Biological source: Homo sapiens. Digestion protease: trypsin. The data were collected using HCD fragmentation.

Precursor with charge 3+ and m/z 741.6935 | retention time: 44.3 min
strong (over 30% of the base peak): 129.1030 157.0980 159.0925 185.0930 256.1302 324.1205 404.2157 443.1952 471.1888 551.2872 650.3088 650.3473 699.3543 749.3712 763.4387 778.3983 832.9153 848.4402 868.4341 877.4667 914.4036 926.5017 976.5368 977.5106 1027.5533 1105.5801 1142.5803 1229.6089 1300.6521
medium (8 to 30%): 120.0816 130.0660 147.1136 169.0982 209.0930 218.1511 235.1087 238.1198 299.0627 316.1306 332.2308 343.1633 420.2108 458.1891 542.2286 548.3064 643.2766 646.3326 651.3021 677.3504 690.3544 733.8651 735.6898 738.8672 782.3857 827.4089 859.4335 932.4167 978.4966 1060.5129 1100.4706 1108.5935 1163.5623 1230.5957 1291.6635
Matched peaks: 147.1136 y1, 332.2308 y3, 548.3064 y5, 677.3504 y6, 778.3983 y7, 877.4667 y8, 976.5368 y9, 1105.5801 y10, 1291.6635 y11, 646.3326 y11++, 738.8672 y13++, 782.3857 y14++, 832.9153 y15++, 868.4341 y16++, 932.4167 b9, 129.1030 y1-H2O, 859.4335 y16-H2O++, 209.0930 b2-NH3, 324.1205 b3-NH3, 471.1888 b4-NH3, 542.2286 b5-NH3, 643.2766 b6-NH3, 914.4036 b9-H2O, 735.6898 precursor-H2O+++, 120.0816 Imm-F, 159.0925 Imm-W
First choice: QPDFATSGQWEVVTESEGKK
P(correct): 0.99
Modifications: none
Monoisotopic mass: 2222.0491 Da
Intensity explained: 40%
Backbone bonds with an ion: 13 of 19
Source protein: Flavin-containing monooxygenase 5 (FMO5, P49326)
Protein positions: 117-136
Neutral mass: 2222.059 Da
Order not shown by the fragments: Q1-F4, G8-Q9, S16-E17, G18-K19